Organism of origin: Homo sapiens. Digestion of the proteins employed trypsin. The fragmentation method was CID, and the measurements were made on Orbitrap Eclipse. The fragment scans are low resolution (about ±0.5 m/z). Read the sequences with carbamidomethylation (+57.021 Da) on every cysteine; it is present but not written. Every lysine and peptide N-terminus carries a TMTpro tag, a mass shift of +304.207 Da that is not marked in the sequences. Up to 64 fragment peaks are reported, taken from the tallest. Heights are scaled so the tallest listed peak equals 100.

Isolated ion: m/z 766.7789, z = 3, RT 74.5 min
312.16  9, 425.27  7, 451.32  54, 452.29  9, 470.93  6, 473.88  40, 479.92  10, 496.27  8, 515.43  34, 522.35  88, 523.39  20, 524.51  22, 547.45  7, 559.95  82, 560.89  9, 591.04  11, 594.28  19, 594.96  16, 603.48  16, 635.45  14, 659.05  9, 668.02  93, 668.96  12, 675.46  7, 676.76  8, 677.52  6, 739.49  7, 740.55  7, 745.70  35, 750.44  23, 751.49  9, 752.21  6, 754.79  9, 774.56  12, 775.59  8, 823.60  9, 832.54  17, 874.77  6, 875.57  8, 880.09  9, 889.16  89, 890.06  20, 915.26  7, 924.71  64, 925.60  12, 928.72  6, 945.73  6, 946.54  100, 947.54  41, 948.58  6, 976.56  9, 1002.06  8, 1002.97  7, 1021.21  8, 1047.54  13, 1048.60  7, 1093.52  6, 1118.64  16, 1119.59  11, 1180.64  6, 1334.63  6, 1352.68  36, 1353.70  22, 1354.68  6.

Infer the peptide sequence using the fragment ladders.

The precursor's neutral mass is 2297.315 Da, given m/z 766.7789 and charge 3+.

y series, read from the C-terminus, starting from water plus a proton (19.018):
y1 451.32: +432.30 = K(+304.21)
y2 522.35: +71.03 = A
y3 635.45: +113.10 = L/I
y4 750.44: +114.99 = D
y6 946.54: +196.10 = a gap that fits P + V (order open)
y7 1093.52: +146.98 = tentatively F, or M(+15.99)
y8 1180.64: +87.12 = S
Delta mass, final y ion to intact peptide (MH+): 1117.68 = an unresolved gap

From the N-terminus, the b series, with one proton (1.007) as its origin:
b 675.46: +674.45 = an unresolved gap
b 774.56: +99.10 = V
b 875.57: +101.01 = T
b 976.56: +100.99 = T
b 1047.54: +70.98 = A
b 1118.64: +71.10 = A
b 1352.68: +234.04 = a gap that fits A + Y, or F + S, or H + P, or M(+15.99) + S (order open)

Combined: {674.45}VTTAAS{146.98}{196.10}DLAK. These steps give only the mass of each gap. Any L could be I.

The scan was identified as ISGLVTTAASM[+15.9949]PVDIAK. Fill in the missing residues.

Gap 674.45 -> [+304.2071]-ISGL (674.429)
Gap 146.98 -> M[+15.9949] (147.035)
Gap 196.10 -> PV (196.121)
Its calculated mass is 2297.316 Da, and the precursor gives 2297.315.

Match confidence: 99%
Peak annotations:
425.27  y5(2+)
451.32  y1
452.29  y1 13C
473.88  y6(2+)
515.43  b8-18(2+)
522.35  y2
523.39  y2 13C
524.51  b8(2+)
547.45  y7(2+)
559.95  b9(2+)
591.04  y8(2+)
594.28  b10-18(2+)
603.48  b10(2+)
635.45  y3
668.02  b11-18(2+)
675.46  b4
676.76  b11(2+)
750.44  y4
751.49  y4 13C
774.56  b5
823.60  b14-18(2+)
832.54  b14(2+)
875.57  b6
880.09  b15-18(2+)
889.16  b15(2+)
924.71  b16(2+)
946.54  y6
947.54  y6 13C
976.56  b7
1047.54  b8
1048.60  b8 13C
1093.52  y7
1118.64  b9
1119.59  b9 13C
1180.64  y8
1334.63  b11-18
1352.68  b11
1353.70  b11 13C